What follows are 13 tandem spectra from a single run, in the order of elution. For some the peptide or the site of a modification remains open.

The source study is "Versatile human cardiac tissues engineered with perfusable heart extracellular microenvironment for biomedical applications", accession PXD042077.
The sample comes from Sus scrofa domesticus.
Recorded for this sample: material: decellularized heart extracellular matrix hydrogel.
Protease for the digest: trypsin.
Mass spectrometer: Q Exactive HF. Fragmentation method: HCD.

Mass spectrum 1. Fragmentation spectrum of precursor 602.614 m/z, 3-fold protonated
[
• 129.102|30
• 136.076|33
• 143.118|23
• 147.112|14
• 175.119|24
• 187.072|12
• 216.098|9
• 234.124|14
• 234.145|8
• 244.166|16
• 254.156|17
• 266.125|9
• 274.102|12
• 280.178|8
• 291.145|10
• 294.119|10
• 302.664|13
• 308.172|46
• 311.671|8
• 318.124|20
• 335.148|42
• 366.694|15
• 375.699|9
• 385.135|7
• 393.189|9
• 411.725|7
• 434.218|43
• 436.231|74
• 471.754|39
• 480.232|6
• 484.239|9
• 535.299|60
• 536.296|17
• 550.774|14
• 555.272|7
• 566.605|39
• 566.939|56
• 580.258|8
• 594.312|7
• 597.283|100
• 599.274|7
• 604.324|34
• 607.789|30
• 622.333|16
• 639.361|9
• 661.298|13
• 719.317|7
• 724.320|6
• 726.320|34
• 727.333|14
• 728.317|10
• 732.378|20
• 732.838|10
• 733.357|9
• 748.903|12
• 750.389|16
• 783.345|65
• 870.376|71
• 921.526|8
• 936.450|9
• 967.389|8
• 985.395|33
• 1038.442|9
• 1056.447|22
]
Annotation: 175.119 y1, 335.148 y2, 434.218 y3, 597.283 y4, 726.320 y5, 783.345 y6, 870.376 y7, 985.395 y8, 1056.447 y9, 308.172 b2, 436.231 b3, 535.299 b4, 622.333 b5, 311.671 b5++, 750.389 b6, 375.699 b6++, 936.450 b8, 318.124 y2-NH3, 580.258 y4-NH3, 967.389 y8-H2O, 1038.442 y9-H2O, 604.324 b5-H2O, 302.664 b5-H2O++, 732.378 b6-H2O, 733.357 b6-NH3, 366.694 b6-H2O++, 727.333 b13-H2O++, 143.118 a1, 280.178 a2, 187.072 int(AD), 216.098 int(SQ), 266.125 int(HQ), 274.102 int(ADS), 136.076 immonium Y
Proposed sequence: [+57.0215]-LHQVSQADSGEYVC[+57.0215]R (confidence 65%); alternatively LH[+57.0215]QVSQADSGEYVC[+57.0215]R (confidence 10%); alternatively other (confidence 25%)

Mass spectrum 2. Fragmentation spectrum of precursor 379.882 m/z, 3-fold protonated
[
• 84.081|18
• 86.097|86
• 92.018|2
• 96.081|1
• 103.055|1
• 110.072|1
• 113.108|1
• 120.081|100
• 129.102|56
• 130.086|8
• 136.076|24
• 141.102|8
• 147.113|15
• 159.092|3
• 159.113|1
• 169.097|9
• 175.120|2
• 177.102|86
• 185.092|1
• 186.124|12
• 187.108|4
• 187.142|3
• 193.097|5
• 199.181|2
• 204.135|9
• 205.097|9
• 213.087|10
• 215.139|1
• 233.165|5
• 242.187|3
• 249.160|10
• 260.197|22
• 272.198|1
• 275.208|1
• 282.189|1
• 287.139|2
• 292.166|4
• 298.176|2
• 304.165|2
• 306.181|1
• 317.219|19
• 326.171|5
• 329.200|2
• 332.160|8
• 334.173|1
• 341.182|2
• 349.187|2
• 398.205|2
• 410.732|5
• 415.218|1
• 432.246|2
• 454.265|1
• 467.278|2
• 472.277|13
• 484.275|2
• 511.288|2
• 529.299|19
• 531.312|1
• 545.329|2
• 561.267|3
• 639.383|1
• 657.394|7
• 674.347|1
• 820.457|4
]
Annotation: 147.113 y1, 260.197 y2, 432.246 y3, 529.299 y4, 657.394 y5, 329.200 y5++, 820.457 y6, 410.732 y6++, 467.278 y7++, 205.097 b2, 129.102 y1-H2O, 130.086 y1-NH3, 242.187 y2-H2O, 415.218 y3-NH3, 511.288 y4-H2O, 639.383 y5-H2O, 177.102 a2, 292.166 int(YK), 398.205 int(KPD[+57.0215]), 561.267 int(YKPD[+57.0215]), 84.081 immonium K-NH3, 86.097 immonium L/I, 120.081 immonium F, 136.076 immonium Y
Proposed sequence: GFIYKPD[+57.0215]LK (confidence 70%); alternatively other (confidence 30%)

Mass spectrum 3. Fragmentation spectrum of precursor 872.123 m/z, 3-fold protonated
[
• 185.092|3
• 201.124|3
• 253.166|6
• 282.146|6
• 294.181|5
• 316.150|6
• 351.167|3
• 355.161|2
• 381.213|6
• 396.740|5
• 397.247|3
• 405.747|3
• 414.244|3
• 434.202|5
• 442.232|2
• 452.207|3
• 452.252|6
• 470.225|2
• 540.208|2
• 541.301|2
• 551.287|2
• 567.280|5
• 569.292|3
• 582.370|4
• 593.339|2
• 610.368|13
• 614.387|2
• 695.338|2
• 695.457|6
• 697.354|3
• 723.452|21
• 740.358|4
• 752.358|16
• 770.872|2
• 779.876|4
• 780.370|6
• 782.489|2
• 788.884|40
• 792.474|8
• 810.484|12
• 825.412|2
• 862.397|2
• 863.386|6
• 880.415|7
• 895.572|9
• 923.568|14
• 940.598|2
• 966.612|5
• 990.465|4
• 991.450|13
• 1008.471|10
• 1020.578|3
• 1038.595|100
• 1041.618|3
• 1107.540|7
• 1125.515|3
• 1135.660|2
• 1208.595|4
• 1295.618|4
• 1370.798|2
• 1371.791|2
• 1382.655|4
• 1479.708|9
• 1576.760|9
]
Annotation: 294.181 y2, 381.213 y3, 452.252 y4, 567.280 y5, 695.338 y6, 752.358 y7, 880.415 y8, 1008.471 y9, 1107.540 y10, 1208.595 y11, 1295.618 y12, 1382.655 y13, 1479.708 y14, 740.358 y14++, 1576.760 y15, 788.884 y15++, 414.244 b3, 610.368 b5, 723.452 b6, 810.484 b7, 405.747 b7++, 923.568 b8, 1038.595 b9, 863.386 y8-NH3, 990.465 y9-H2O, 991.450 y9-NH3, 779.876 y15-H2O++, 780.370 y15-NH3++, 593.339 b5-NH3, 792.474 b7-H2O, 396.740 b7-H2O++, 1020.578 b9-H2O, 582.370 a5, 695.457 a6, 782.489 a7, 895.572 a8, 185.092 int(SP), 201.124 int(IS), 282.146 int(PPS), 316.150 int(SID), 397.247 int(SPVI), 470.225 int(PPSST), 569.292 int(PPSSTV)
Proposed sequence: [+57.0215]-LRSPVISIDPPSSTVQQGQDASFK (confidence 70%); alternatively other (confidence 30%)

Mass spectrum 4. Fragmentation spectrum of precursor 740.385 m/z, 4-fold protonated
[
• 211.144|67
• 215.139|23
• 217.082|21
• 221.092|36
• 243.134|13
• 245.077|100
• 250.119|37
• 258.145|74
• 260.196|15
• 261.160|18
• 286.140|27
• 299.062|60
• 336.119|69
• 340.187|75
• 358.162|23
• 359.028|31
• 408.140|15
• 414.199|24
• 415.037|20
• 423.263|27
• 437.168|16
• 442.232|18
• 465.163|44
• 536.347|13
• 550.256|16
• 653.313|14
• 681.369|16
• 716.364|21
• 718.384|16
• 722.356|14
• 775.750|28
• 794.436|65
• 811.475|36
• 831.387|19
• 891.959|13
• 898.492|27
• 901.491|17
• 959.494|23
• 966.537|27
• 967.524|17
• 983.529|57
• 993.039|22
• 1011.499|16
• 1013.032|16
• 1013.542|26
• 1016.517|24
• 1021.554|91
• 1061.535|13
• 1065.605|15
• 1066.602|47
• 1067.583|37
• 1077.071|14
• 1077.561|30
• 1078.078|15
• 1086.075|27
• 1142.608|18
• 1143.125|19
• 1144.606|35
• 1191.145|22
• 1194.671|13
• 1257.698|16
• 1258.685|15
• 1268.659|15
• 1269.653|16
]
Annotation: 260.196 y2, 423.263 y3, 536.347 y4, 901.491 y7, 1016.517 y8, 1144.606 y9, 1257.698 y10, 1021.554 y17++, 681.369 y17+++, 1086.075 y18++, 1142.608 y19++, 1191.145 y20++, 794.436 y20+++, 221.092 b2, 336.119 b3, 465.163 b4, 1013.032 y17-NH3++, 1077.071 y18-H2O++, 1077.561 y18-NH3++, 437.168 a4, 340.187 int(EIP), 358.162 int(DEI), 408.140 int(YDE), 442.232 int(PTDK), 653.313 int(PLEPTD), 1013.542 y17-NH3++ iso1
Proposed sequence: GYDEIPLEPTDKTEILKDGNH[+57.0215]LYLK (confidence 70%); alternatively other (confidence 30%)

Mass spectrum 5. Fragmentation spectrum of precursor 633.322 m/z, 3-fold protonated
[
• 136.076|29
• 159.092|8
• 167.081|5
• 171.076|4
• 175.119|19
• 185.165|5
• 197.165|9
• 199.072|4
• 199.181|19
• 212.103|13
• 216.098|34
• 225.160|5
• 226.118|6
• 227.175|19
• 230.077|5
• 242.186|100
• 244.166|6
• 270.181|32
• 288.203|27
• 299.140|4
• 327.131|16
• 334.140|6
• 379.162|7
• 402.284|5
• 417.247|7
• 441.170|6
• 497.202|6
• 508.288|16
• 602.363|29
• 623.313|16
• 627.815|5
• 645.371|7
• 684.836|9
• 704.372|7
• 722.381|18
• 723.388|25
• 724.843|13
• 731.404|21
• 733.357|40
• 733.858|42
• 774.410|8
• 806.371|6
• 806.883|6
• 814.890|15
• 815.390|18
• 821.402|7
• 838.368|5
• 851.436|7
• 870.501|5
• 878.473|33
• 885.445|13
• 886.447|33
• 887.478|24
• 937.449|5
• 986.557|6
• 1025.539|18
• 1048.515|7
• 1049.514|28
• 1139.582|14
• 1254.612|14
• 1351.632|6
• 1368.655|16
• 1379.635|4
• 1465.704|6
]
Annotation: 175.119 y1, 288.203 y2, 417.247 y3, 602.363 y5, 731.404 y6, 878.473 y7, 1025.539 y8, 1139.582 y9, 1254.612 y10, 627.815 y10++, 1368.655 y11, 684.836 y11++, 1465.704 y12, 733.357 y12++, 814.890 y13++, 270.181 b2, 1351.632 y11-NH3, 724.843 y12-NH3++, 806.371 y13-NH3++, 242.186 a2, 212.103 int(PN), 230.077 int(ND), 327.131 int(PND), 334.140 int(FEG), 441.170 int(PNDN), 136.076 immonium Y, 733.858 y12++ iso1, 815.390 y13++ iso1
Proposed sequence: [+57.0215]-VLYPNDNFFEGKELR (confidence 70%); alternatively other (confidence 30%)

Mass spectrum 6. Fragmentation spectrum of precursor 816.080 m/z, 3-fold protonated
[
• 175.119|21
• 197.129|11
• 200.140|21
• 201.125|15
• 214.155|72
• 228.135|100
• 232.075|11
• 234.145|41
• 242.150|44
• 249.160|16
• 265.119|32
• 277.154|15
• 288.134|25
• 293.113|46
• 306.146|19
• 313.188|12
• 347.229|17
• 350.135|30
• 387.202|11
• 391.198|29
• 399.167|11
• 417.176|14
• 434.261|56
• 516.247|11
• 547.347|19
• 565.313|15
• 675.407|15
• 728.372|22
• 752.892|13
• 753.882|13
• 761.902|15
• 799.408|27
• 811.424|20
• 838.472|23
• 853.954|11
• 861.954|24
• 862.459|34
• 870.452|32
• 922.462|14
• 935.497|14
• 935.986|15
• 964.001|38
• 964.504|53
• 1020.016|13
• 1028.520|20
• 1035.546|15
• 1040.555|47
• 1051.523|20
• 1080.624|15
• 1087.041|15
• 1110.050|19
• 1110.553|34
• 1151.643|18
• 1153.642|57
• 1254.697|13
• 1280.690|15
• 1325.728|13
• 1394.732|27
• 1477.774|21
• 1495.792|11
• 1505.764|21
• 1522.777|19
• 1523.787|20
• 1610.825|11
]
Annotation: 234.145 y2, 347.229 y3, 434.261 y4, 547.347 y5, 675.407 y6, 838.472 y7, 1080.624 y9, 1151.643 y10, 1280.690 y11, 1394.732 y12, 1522.777 y13, 761.902 y13++, 811.424 y14++, 861.954 y15++, 935.497 y16++, 964.001 y17++, 1028.520 y18++, 1110.050 y19++, 228.135 b2, 391.198 b3, 1505.764 y13-NH3, 752.892 y13-H2O++, 1020.016 y18-NH3++, 200.140 a2, 288.134 int(GFT-H2O), 306.146 int(GFT), 350.135 int(YEG), 862.459 y15++ iso1, 964.504 y17++ iso1, 1110.553 y19++ iso1, 1523.787 y13 iso1
Proposed sequence: [+43.0058]-AIYEGFTVQNEANKYQISLSK (confidence 75%); alternatively other (confidence 25%)

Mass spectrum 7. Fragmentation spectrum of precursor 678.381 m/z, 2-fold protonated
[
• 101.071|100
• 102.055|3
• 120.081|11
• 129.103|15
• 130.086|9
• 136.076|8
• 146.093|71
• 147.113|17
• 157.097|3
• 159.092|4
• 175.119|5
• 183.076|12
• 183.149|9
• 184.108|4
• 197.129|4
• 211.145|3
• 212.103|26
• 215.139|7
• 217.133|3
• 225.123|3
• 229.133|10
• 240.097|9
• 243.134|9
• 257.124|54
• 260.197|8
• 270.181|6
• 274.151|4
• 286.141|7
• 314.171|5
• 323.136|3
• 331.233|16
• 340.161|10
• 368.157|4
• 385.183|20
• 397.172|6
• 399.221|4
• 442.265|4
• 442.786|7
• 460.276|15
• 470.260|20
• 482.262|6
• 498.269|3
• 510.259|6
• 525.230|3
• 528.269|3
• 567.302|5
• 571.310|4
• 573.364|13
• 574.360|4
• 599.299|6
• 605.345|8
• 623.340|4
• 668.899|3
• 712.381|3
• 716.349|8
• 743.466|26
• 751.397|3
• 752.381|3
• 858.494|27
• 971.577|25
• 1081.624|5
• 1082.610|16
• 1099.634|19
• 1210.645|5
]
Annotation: 147.113 y1, 260.197 y2, 331.233 y3, 460.276 y4, 573.364 y5, 743.466 y7, 858.494 y8, 971.577 y9, 1099.634 y10, 257.124 b2, 385.183 b3, 498.269 b4, 129.103 y1-H2O, 130.086 y1-NH3, 442.265 y4-H2O, 1081.624 y10-H2O, 1082.610 y10-NH3, 605.345 y11-H2O++, 240.097 b2-NH3, 368.157 b3-NH3, 101.071 a1, 229.133 a2, 215.139 int(LE-CO), 225.123 int(LE-H2O), 243.134 int(LE), 286.141 int(LDG), 314.171 int(LEA), 399.221 int(LDGL), 102.055 immonium E
Proposed sequence: [+57.0215]-AQQLDGLLEALK (confidence 50%); alternatively other (confidence 50%)

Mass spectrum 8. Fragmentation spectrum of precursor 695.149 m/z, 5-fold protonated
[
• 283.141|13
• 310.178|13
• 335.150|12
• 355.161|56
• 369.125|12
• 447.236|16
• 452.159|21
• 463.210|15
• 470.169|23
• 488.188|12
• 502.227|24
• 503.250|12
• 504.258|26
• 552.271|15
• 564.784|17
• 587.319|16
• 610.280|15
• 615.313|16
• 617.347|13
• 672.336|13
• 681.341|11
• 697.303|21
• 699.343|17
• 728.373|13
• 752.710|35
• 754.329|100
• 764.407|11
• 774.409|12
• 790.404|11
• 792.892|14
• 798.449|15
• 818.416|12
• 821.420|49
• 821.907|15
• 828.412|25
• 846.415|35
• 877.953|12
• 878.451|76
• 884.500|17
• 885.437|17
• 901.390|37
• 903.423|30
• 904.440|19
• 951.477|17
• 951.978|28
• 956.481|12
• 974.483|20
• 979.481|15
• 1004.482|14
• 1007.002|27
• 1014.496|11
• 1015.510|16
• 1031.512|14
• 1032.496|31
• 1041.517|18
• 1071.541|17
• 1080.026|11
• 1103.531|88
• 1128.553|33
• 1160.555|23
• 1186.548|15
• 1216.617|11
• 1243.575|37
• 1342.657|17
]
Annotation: 310.178 y2, 504.258 y3, 617.347 y4, 764.407 y5, 821.420 y6, 878.451 y7, 1041.517 y8, 1128.553 y9, 564.784 y9++, 1243.575 y10, 1342.657 y11, 792.892 y13++, 877.953 y15++, 951.477 y16++, 1015.510 y17++, 1080.026 y18++, 752.710 y19+++, 790.404 y20+++, 699.343 b6, 846.415 b7, 1032.496 b8, 1103.531 b9, 552.271 b9++, 1216.617 b10, 1007.002 y17-NH3++, 681.341 b6-H2O, 828.412 b7-H2O, 1014.496 b8-H2O, 818.416 a7, 355.161 int(PEQ), 502.227 int(PEQF), 615.313 int(PEQFL), 672.336 int(PEQFLG), 951.978 y16++ iso1
Proposed sequence: FLVHDSFWALPEQFLGNKVDSYGGFLH[+57.0215]YK (confidence 70%); alternatively other (confidence 30%)

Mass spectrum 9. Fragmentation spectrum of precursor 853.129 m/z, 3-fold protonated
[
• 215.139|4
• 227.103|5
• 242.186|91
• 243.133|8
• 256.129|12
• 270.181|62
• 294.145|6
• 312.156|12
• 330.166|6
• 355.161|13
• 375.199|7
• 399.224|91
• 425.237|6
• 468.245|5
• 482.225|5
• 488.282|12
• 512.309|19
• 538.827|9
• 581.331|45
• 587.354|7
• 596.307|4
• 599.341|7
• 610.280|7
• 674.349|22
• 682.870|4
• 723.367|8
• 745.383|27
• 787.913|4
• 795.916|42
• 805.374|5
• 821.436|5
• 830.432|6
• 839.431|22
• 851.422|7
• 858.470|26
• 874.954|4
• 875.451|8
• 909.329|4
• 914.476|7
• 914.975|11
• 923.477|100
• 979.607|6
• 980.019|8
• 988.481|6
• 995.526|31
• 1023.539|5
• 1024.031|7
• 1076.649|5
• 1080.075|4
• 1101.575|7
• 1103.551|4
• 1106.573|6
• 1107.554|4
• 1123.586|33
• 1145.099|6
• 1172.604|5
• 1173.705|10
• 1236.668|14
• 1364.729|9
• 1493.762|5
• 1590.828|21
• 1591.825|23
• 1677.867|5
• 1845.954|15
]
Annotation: 375.199 y3, 488.282 y4, 674.349 y6, 745.383 y7, 858.470 y8, 995.526 y9, 1123.586 y10, 1236.668 y11, 1364.729 y12, 682.870 y12++, 1493.762 y13, 1590.828 y14, 795.916 y14++, 1677.867 y15, 839.431 y15++, 874.954 y16++, 1845.954 y17, 923.477 y17++, 980.019 y18++, 1023.539 y19++, 1080.075 y20++, 270.181 b2, 399.224 b3, 512.309 b4, 599.341 b5, 1106.573 y10-NH3, 830.432 y15-H2O++, 914.476 y17-H2O++, 914.975 y17-NH3++, 581.331 b5-H2O, 242.186 a2, 215.139 int(LE-CO), 227.103 int(PE), 243.133 int(LE), 256.129 int(PAS), 312.156 int(ELS-H2O), 330.166 int(ELS), 355.161 int(PEQ), 468.245 int(PEQI), 482.225 int(PASPE), 596.307 int(PEQIQ), 610.280 int(PASPEQ), 875.451 y16++ iso1, 1591.825 y14 iso1
Proposed sequence: [+57.0215]-VLELSIPASPEQIQHLAGEIAER (confidence 70%); alternatively other (confidence 30%)

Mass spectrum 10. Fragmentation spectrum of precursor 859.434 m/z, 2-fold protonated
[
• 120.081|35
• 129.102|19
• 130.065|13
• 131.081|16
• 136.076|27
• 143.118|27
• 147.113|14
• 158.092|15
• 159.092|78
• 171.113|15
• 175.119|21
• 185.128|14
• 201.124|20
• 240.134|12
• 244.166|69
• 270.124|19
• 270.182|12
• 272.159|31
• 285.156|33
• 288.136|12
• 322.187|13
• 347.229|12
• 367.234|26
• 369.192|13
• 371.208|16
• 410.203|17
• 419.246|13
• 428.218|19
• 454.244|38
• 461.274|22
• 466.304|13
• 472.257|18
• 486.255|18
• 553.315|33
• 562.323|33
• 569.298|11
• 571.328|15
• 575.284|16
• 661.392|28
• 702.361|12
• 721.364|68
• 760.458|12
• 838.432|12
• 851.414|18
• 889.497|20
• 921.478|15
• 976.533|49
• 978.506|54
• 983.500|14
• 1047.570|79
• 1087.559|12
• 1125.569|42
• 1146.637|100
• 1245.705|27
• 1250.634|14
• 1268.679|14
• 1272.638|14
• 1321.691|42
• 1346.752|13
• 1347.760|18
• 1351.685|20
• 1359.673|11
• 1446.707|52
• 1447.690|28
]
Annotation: 175.119 y1, 721.364 y7, 921.478 y9, 978.506 y10, 1125.569 y11, 1272.638 y12, 1359.673 y13, 1446.707 y14, 272.159 b2, 158.092 y1-NH3, 428.218 b4-H2O, 575.284 b5-H2O, 131.081 a1, 244.166 a2, 120.081 immonium F
Proposed sequence: [+57.0215]-TLSSFFGSLPGFSSAR (confidence 45%); alternatively other (confidence 55%)

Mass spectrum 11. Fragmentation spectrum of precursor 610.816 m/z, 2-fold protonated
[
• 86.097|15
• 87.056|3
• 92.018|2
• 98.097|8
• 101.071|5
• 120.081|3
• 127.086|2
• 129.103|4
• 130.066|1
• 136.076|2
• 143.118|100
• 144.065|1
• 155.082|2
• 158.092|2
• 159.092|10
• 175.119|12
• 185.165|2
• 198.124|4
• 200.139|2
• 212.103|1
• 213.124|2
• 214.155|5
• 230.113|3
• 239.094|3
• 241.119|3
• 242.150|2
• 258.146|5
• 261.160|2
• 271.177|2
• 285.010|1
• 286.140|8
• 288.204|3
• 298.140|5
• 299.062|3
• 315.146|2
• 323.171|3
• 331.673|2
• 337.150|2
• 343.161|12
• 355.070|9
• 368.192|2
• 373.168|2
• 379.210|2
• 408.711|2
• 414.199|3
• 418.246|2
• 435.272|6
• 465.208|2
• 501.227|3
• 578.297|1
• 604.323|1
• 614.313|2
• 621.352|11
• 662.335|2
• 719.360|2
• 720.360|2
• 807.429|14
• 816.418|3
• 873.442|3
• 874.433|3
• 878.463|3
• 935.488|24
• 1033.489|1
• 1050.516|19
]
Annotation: 175.119 y1, 288.204 y2, 435.272 y3, 621.352 y4, 807.429 y5, 878.463 y6, 935.488 y7, 1050.516 y8, 286.140 b2, 343.161 b3, 414.199 b4, 158.092 y1-NH3, 271.177 y2-NH3, 418.246 y3-NH3, 604.323 y4-NH3, 1033.489 y8-NH3, 143.118 a1, 258.146 a2, 261.160 int(FL), 315.146 int(GAW), 373.168 int(WW), 501.227 int(GAWW), 86.097 immonium L/I, 120.081 immonium F, 159.092 immonium W
Proposed sequence: [+57.0215]-LDGAWWFLR (confidence 85%); alternatively other (confidence 15%)

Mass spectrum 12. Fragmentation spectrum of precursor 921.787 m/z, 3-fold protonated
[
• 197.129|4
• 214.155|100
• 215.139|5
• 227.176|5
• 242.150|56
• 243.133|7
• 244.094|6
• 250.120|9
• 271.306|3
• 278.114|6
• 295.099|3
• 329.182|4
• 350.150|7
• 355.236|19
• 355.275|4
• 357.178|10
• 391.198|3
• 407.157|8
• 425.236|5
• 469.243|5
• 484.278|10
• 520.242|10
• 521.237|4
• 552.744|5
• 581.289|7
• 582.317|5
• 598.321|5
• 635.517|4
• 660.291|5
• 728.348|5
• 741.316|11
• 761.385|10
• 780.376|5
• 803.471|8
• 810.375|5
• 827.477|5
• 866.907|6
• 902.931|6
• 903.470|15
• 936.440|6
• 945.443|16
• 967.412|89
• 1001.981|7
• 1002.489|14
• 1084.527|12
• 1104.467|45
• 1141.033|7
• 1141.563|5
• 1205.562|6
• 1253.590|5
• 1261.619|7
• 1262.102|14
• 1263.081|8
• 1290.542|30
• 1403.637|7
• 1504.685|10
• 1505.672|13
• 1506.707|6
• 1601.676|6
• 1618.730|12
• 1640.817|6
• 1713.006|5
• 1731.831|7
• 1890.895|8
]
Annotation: 581.289 y4, 741.316 y5, 967.412 y7, 1104.467 y8, 552.744 y8++, 1290.542 y9, 1403.637 y10, 1504.685 y11, 1618.730 y12, 1731.831 y13, 945.443 y15++, 1001.981 y16++, 1261.619 y20++, 242.150 b2, 355.236 b3, 484.278 b4, 598.321 b5, 761.385 b6, 936.440 y15-H2O++, 214.155 a2, 197.129 int(TL-H2O), 215.139 int(TL), 227.176 int(IL), 243.133 int(LE), 244.094 int(EN), 250.120 int(NY-CO), 278.114 int(NY), 329.182 int(LNT), 357.178 int(LEN), 391.198 int(NYI), 407.157 int(ENY), 520.242 int(LENY), 1002.489 y16++ iso1
Proposed sequence: [+57.0215]-AILENYISALNTLWHPEC[+57.0215]FVC[+57.0215]R (confidence 70%); alternatively other (confidence 30%)

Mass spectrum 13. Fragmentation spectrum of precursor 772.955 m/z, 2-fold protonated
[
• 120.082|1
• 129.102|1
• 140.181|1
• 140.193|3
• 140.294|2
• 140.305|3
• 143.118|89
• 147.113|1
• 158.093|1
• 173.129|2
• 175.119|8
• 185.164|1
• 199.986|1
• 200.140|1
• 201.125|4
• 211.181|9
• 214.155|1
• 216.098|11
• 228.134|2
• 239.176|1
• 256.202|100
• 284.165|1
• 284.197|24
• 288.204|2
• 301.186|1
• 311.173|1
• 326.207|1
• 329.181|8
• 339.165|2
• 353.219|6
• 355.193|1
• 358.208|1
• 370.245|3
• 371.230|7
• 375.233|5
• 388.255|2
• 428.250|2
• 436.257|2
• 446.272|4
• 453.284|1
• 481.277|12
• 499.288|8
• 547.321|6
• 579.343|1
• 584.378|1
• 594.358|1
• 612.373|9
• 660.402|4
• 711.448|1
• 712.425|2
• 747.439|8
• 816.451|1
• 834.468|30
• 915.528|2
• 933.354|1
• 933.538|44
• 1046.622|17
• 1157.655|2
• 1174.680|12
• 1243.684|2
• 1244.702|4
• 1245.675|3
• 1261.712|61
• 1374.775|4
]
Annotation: 175.119 y1, 288.204 y2, 375.233 y3, 446.272 y4, 547.321 y5, 660.402 y6, 747.439 y7, 834.468 y8, 933.538 y9, 1046.622 y10, 1174.680 y11, 1261.712 y12, 284.197 b2, 371.230 b3, 499.288 b4, 612.373 b5, 711.448 b6, 158.093 y1-NH3, 358.208 y3-NH3, 816.451 y8-H2O, 915.528 y9-H2O, 1157.655 y11-NH3, 353.219 b3-H2O, 481.277 b4-H2O, 594.358 b5-H2O, 143.118 a1, 256.202 a2, 584.378 a5, 173.129 int(IS-CO), 201.125 int(IS), 216.098 int(SQ), 311.173 int(ISQ-H2O), 329.181 int(ISQ), 428.250 int(SQIV)
Proposed sequence: [+57.0215]-LISQIVSSITASLR (confidence 60%); alternatively other (confidence 40%)